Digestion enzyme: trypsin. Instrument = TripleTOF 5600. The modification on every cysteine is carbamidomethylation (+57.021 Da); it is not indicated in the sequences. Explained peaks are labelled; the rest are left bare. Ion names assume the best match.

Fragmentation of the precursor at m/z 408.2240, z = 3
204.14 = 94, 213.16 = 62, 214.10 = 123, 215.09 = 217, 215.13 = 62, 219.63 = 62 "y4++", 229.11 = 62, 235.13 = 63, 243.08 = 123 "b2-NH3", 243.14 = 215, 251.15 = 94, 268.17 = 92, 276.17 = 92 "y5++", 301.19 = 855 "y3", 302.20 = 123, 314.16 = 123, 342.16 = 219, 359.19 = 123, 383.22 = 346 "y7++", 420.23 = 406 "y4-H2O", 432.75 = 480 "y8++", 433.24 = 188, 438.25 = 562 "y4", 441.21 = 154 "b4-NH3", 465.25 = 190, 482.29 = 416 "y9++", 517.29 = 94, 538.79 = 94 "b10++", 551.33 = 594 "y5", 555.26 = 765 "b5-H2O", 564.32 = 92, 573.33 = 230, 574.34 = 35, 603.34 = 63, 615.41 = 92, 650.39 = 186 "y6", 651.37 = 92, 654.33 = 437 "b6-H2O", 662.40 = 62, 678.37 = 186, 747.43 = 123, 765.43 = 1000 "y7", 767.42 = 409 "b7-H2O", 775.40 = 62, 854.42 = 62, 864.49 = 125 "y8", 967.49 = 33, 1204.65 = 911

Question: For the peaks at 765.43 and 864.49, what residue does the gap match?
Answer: The residue mass of valine (V) is 99.07, which matches the gap of 99.06.

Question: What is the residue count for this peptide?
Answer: A total of 11 residues.

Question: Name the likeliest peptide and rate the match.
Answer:
- QMVVDVLHPGK (prob. 99%)

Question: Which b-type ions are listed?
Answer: b10.

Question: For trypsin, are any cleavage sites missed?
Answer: No site was missed.

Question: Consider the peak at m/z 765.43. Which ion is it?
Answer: At m/z 765.43 the ion is y7, which denotes the last 7 residues (DVLHPGK), charge 1+.